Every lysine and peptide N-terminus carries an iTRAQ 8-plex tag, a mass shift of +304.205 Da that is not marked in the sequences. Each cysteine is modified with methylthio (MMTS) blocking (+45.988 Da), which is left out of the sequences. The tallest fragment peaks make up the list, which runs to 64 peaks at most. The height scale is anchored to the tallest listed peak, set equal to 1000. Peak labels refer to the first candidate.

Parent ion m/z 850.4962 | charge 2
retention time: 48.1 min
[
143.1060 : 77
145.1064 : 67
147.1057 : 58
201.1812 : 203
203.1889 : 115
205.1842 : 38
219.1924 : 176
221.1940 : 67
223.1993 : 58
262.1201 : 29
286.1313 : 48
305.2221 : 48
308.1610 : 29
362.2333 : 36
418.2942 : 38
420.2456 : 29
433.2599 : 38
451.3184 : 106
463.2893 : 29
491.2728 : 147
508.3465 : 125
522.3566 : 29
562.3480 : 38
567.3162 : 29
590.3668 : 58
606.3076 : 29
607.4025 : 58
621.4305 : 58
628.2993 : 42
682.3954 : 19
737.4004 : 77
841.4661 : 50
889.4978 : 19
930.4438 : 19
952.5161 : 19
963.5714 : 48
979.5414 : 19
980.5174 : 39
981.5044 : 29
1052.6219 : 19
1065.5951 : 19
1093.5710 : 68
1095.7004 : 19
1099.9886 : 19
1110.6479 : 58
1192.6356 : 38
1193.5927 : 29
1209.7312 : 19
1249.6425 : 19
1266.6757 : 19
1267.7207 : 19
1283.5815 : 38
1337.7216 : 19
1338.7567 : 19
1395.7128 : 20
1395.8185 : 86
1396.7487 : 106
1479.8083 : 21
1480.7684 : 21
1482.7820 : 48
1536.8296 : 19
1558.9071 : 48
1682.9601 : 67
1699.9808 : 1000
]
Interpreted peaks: 451.3184 y1 +K, 508.3465 y2 +G, 607.4025 y3 +V, 963.5714 y6 +NEL, 1110.6479 y7 +F, 1209.7312 y8 +V, 1338.7567 y9 +E, 362.2333 b1 +G, 491.2728 b2 +E, 737.4004 b4 +VF, 980.5174 b6 +NE, 1093.5710 b7 +L, 1192.6356 b8 +V, 463.2893 a2, 562.3480 a3, 1699.9808 precursor
Assignment: GEVFNELVGK
ID confidence: secure
PTMs: only the fixed ones
Elemental formula: C63[13C]14H126N18[15N]2O22
Intensity explained: 46%
From protein: Integrin beta-1 (ITGB1, P05556)
Residues: 229-238
Order not shown by the fragments: N5-E6

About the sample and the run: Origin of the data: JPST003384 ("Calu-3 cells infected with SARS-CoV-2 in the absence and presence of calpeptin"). Source species: Homo sapiens. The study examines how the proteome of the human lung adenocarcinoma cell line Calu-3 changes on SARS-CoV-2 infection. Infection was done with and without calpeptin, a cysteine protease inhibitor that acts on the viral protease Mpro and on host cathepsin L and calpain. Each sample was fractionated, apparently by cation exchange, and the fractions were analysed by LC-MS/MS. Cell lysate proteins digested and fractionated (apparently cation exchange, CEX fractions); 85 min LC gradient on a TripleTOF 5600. Experimental condition: strain: Calu-3; material: cells. The sample was digested using trypsin. The instrument was TripleTOF 5600.